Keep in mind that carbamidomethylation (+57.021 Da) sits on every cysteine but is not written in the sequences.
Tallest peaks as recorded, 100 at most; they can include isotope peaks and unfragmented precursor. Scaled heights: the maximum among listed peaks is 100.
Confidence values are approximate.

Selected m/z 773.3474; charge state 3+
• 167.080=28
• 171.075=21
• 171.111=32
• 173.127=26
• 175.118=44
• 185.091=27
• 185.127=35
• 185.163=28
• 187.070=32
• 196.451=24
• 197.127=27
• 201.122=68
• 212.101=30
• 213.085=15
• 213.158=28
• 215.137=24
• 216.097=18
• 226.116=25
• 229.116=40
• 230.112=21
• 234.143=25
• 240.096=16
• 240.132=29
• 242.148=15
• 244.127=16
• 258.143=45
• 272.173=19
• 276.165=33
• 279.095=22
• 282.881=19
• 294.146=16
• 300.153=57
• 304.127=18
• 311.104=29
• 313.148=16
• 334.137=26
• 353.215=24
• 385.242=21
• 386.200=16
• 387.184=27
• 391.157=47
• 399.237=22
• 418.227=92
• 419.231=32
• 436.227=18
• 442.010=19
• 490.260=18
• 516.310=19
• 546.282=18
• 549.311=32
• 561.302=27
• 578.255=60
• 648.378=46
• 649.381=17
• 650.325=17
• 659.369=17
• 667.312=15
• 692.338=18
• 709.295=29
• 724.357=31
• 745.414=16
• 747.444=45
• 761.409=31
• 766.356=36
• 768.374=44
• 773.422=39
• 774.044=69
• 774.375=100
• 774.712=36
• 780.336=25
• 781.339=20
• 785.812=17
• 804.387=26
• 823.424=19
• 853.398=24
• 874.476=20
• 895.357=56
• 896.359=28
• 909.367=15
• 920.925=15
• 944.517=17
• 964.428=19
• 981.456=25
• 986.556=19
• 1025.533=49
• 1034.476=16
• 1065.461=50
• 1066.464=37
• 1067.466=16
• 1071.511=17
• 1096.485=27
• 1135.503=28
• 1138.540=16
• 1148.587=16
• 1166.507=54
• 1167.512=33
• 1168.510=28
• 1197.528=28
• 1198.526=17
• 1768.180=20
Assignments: y2 (234.143), y4 (418.227), y5 (578.255), y6 (709.295), y7 (780.336), y8 (895.357), y10 (1065.461), y11 (1166.507), y19^2 (964.428), b2 (187.070), b3 (334.137), b4 (391.157), int GVS-18 (226.116), int VTG-18 (240.132), int GVS (244.127), int VTG (258.143), int IDA (300.153), int TGID (387.184), y4 isotope (419.231), y7 isotope (781.339), y8 isotope (896.359), y10 isotope (1066.464), y10 2nd isotope (1067.466), y11 isotope (1167.512), y11 2nd isotope (1168.510)
Leading candidate: DAFGVSSTSNSVTGIDAMCPSSK [confident]
Modifications: only the fixed ones
Formula: C94H152N26O38S2
Monoisotopic mass: 2317.0202 Da
Matched intensity: 31%
Backbone bonds with an ion: 11 of 22
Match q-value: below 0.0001
Protein: Eukaryotic translation initiation factor 3 subunit J (EIF3J, A0A671VB97)
Observed mass: 2317.020 Da

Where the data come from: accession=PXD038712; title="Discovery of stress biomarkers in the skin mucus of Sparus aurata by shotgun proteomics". The material is from Sparus aurata. Sample conditions: material: skin mucus; treatment: hypoxia. Cleaved with trypsin. Run on Q Exactive.